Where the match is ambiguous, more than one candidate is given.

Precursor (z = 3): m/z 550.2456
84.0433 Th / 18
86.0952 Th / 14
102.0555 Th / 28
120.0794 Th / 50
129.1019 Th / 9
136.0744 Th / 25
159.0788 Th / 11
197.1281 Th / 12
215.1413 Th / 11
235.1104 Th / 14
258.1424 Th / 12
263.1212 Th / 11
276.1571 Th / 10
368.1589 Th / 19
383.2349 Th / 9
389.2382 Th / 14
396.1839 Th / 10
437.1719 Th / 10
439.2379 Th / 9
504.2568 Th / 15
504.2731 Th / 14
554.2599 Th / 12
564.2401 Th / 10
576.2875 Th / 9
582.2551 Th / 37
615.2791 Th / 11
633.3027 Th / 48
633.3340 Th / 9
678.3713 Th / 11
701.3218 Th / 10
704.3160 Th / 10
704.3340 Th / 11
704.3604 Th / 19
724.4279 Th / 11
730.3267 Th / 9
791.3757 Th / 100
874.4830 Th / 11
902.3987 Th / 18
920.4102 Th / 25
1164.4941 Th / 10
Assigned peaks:
276.1571: y2
389.2382: y3
504.2731: y4
633.3027: y5
704.3340: y6
791.3757: y7
920.4102: y8
368.1589: b3
582.2551: b5
129.1019: y1-H2O
258.1424: y2-H2O
902.3987: y8-H2O
1164.4941: y10-H2O
564.2401: b5-H2O
554.2599: a5
84.0433: imm E-H2O
86.0952: imm L/I
102.0555: imm E
120.0794: imm F
136.0744: imm Y
ID: FGYVDFESAEDLEK
Assignment confidence: 99%
Mods: none
Formula: C75H105N15O27
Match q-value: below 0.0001
Protein match: Nucleolin (NCL, P19338)
Location: 349-362

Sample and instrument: Organism(s): Homo sapiens. Conditions of this sample: strain: 201B7 induced pluripotent stem cell line (passage 32); material: cell lysate tryptic digest. Protease: trypsin. For these measurements the instrument was TripleTOF 5600.